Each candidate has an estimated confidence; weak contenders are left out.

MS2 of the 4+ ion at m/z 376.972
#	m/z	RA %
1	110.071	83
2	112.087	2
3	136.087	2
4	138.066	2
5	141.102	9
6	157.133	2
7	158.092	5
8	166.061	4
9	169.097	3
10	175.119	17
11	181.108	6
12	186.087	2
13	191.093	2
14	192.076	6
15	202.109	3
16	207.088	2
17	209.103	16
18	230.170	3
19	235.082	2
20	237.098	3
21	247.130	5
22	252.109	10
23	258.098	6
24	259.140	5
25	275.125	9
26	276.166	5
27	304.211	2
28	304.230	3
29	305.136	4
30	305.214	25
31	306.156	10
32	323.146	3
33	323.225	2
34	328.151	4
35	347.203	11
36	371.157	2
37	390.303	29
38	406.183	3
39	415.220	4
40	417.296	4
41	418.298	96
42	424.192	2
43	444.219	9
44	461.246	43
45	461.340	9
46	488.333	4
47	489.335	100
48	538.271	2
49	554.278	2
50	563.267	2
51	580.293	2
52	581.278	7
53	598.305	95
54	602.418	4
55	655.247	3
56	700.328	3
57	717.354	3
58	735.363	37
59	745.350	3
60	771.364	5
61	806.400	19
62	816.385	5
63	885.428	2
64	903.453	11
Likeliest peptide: [+304.2071]-LALPAHHNATR 99%
PTMs: a TMTpro tag on the N-terminus | Calculated mass: 1503.8595 Da | Cleavages seen: 10 of 10 | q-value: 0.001 | Protein: Sodium-dependent phosphate transport protein 2A (Slc34a1, Q60825) | Taxon: Mus musculus | Precursor neutral mass: 1503.859 Da | Residues whose order the peaks leave open: none
Labelled peaks: 175.119 y_1, 276.166 y_2, 347.203 y_3, 461.246 y_4, 598.305 y_5, 735.363 y_6, 806.400 y_7, 903.453 y_8, 418.298 b_1, 489.335 b_2, 602.418 b_3, 158.092 y_1-NH3, 259.140 y_2-NH3, 444.219 y_4-NH3, 580.293 y_5-H2O, 581.278 y_5-NH3, 717.354 y_6-H2O, 390.303 a_1, 461.340 a_2, 141.102 internal-PA-CO, 169.097 internal-PA, 181.108 internal-AH-CO, 186.087 internal-NA, 209.103 internal-AH, 247.130 internal-HH-CO, 252.109 internal-HN, 275.125 internal-HH, 306.156 internal-PAH, 323.146 internal-HNA, 424.192 internal-HNAT, 110.071 imm(H), 112.087 imm(R-NH3), 305.214 whole tag

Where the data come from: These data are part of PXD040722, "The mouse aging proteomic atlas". Derived from Mus musculus. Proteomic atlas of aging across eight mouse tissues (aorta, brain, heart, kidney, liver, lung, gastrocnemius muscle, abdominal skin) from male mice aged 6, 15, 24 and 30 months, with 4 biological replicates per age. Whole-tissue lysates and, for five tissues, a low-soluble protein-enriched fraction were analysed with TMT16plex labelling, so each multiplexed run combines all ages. The sample: strain: C57BL/6J; genotype: wild type; mixed in run: ages 6, 15, 24 and 30 months. Cleavage enzyme: trypsin. The instrument in this experiment was Orbitrap Fusion Lumos.